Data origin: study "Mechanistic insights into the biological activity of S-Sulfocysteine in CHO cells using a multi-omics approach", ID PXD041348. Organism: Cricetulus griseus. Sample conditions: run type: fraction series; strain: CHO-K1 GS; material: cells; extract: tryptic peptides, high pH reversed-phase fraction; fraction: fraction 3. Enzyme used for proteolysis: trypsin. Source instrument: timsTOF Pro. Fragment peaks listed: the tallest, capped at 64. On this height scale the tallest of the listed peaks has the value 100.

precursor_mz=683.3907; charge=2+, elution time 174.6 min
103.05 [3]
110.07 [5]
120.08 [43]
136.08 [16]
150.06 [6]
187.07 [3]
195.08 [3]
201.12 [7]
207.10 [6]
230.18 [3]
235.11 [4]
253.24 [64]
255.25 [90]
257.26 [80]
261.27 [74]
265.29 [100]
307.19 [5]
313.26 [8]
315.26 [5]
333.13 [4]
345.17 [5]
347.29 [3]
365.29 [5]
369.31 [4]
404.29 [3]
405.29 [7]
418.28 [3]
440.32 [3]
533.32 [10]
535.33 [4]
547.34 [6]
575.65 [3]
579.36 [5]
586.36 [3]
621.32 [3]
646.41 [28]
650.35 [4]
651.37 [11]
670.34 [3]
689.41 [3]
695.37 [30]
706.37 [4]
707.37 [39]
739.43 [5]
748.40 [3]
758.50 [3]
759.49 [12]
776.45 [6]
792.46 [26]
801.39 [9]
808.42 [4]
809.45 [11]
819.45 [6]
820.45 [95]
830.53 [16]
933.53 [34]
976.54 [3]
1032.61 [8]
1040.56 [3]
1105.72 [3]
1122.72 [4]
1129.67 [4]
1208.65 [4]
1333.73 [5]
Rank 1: [TMTpro]-VMDGLLVIAM
Confidence: confident
Mods: a TMTpro tag on the N-terminus
Molecular formula: C55[13C]7H109N11[15N]2O16S2
Intensity explained: 22%
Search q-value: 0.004
Measured neutral mass: 1364.767 Da
Termini: one end was not made by the enzyme
Order not fixed by the main ion series: I8-A9
Peaks accounted for: [(150.06, "y1"), (404.29, "b1"), (535.33, "b2"), (650.35, "b3"), (707.37, "b4"), (792.46, "a5"), (820.45, "b5"), (933.53, "b6"), (1032.61, "b7")]